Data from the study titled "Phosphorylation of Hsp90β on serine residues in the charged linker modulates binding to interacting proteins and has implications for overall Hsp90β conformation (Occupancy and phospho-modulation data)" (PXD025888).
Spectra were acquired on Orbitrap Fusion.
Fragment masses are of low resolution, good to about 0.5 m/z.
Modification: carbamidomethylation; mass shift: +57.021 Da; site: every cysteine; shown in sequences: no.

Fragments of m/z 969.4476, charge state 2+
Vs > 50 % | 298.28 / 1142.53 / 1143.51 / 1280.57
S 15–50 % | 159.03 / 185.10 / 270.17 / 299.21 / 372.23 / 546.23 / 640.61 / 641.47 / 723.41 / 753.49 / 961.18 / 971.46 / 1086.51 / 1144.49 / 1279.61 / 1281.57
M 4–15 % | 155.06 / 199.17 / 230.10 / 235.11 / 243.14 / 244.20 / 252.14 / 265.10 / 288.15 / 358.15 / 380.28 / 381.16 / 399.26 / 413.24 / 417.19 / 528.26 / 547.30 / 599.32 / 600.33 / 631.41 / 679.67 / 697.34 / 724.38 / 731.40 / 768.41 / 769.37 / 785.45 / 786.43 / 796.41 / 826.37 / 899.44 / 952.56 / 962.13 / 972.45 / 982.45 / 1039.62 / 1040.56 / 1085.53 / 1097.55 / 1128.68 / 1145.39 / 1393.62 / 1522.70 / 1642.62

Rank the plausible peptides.
SSLEELHGDANWGEDLR(+10) (prob. 99%)

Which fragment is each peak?
159.03 imm. W | 185.10 y1 | 270.17 b3-H2O | 288.15 b3 | 298.28 y2 | 399.26 b4-H2O | 413.24 y3 | 417.19 b4 | 528.26 b5-H2O | 546.23 b5 | 599.32 y5 | 631.41 a6 | 640.61 y11²⁺ | 768.41 a7 or y6-NH3 | 785.45 y6 | 796.41 b7 | 899.44 y7 | 1039.62 b10 | 1085.53 y9 | 1142.53 y10 | 1279.61 y11

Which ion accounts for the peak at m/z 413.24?
The ion y3 gives the peak at m/z 413.24; it corresponds to the last 3 residues (DLR), charge 1+.

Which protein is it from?
SUN domain-containing protein 2 (SUN2, Q9UH99), residues 84 to 100.